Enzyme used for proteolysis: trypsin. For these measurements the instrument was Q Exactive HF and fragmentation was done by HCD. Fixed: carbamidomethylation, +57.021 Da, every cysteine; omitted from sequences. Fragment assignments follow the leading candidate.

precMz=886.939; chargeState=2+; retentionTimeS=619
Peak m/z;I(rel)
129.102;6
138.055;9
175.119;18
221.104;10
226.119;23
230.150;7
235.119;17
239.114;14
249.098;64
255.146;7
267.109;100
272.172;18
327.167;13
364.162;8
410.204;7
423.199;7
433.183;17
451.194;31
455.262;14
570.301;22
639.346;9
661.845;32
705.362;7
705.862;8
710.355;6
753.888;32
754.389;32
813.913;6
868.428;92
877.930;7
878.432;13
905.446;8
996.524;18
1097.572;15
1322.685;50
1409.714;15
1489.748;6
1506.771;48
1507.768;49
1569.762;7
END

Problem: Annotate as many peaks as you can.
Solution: 175.119 -> y1, 272.172 -> y2, 570.301 -> y5, 868.428 -> y8, 996.524 -> y9, 1097.572 -> y10, 1322.685 -> y12, 661.845 -> y12 2+, 1409.714 -> y13, 705.362 -> y13 2+, 1506.771 -> y14, 753.888 -> y14 2+, 267.109 -> b2, 364.162 -> b3, 451.194 -> b4, 905.446 -> b8, 255.146 -> y2-NH3, 1489.748 -> y14-NH3, 249.098 -> b2-H2O, 433.183 -> b4-H2O, 239.114 -> a2, 423.199 -> a4, 877.930 -> precursor-H2O 2+, 878.432 -> precursor-NH3 2+, 226.119 -> PQ internal, 230.150 -> TK internal, 235.119 -> HP internal, 327.167 -> PQT internal, 410.204 -> PSPQ internal, 455.262 -> PQTK internal, 639.346 -> PSPQTK internal, 705.862 -> y13 2+ isotope, 754.389 -> y14 2+ isotope, 1507.768 -> y14 isotope

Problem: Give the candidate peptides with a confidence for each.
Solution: [Acetyl]-SHPSPQTKPSNPSNPR - confident

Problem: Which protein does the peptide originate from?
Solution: Peptidyl-prolyl cis-trans isomerase D (PPID, G3XEW7), residues 2 to 17.